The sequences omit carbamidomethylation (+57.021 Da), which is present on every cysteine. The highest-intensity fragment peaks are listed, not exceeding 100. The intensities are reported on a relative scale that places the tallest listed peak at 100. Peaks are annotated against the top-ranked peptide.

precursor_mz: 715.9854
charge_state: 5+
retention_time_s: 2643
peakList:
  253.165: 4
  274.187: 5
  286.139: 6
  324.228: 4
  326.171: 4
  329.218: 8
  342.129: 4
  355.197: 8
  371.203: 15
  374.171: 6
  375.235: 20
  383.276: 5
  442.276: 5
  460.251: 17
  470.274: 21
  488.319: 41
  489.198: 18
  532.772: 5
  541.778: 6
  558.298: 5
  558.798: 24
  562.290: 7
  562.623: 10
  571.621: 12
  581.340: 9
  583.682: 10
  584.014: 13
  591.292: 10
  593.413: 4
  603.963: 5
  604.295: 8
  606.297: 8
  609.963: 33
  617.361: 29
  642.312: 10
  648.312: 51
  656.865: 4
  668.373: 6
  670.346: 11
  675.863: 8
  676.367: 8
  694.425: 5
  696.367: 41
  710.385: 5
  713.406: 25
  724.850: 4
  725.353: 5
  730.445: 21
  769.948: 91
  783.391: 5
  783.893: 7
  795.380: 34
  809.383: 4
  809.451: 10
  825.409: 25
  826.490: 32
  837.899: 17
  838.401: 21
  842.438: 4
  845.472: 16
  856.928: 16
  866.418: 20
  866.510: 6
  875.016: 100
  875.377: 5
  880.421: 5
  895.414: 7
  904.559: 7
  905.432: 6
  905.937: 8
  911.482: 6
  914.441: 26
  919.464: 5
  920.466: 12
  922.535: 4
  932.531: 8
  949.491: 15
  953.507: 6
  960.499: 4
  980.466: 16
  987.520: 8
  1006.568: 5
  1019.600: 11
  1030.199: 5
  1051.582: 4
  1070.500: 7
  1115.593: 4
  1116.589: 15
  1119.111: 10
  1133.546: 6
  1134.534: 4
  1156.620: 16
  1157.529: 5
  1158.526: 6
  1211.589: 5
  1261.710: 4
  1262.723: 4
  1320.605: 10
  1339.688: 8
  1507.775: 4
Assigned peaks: 274.187 = y2, 375.235 = y3, 488.319 = y4, 617.361 = y5, 730.445 = y6, 845.472 = y7, 960.499 = y8, 1156.620 = y10, 656.865 = y11++, 713.406 = y12++, 769.948 = y13++, 826.490 = y14++, 875.016 = y15++, 583.682 = y15+++, 932.531 = y16++, 1119.111 = y19++, 371.203 = b3, 470.274 = b4, 696.367 = b6, 825.409 = b7, 953.507 = b8, 541.778 = b9++, 1211.589 = b10, 606.297 = b10++, 1339.688 = b11, 670.346 = b11++, 783.391 = b13++, 856.928 = b14++, 571.621 = b14+++, 914.441 = b15++, 609.963 = b15+++, 642.312 = b16+++, 949.491 = b24+++, 1030.199 = b26+++, 866.510 = y15-NH3++, 532.772 = b9-H2O++, 905.432 = b15-H2O++, 442.276 = a4, 668.373 = a6, 324.228 = int PIL, 326.171 = int VPE, 355.197 = int EKP, 374.171 = int PEF, 383.276 = int LLR, 489.198 = int PEFD, 593.413 = int PILLR, 584.014 = y15+++ 13C, 783.893 = b13++ 13C, 905.937 = b15-H2O++ 13C
Possible identities:
- DVRVPEEKEEKPEFDPILLRPVDDLELTVR | 0.99
Elemental formula: C159H259N41O52 | Theoretical neutral mass: 3574.8883 Da | Explained intensity: 63% | Bond coverage: 23 of 29 | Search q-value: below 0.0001 | From protein: DNA-directed RNA polymerase subunit alpha (rpoA, B6EPU9) | Taxon: Aliivibrio salmonicida | Neutral mass: 3574.891 Da | Order taken from the database: D1-R3, P5-E6, P12-E13, P21-V22, V29-R30
Another precursor seems to contribute: SVGIDPEKYSGFAFGMGVER, 3+, precursor 716.01. Ions: 460.251 = y4, 591.292 = y5, 648.312 = y6, 795.380 = y7, 866.418 = y8, 1133.546 = b11, 1320.605 = y12

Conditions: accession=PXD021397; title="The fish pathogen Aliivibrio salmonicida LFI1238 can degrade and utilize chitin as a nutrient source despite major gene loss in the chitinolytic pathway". The analysed material came from Aliivibrio salmonicida LFI1238. Experimental condition: strain: LFI1238; medium: minimal medium with 1% beta-chitin as sole carbon source; time: mid-exponential phase. Cleaved with trypsin. The instrument in this experiment was Q Exactive; ions were fragmented by HCD.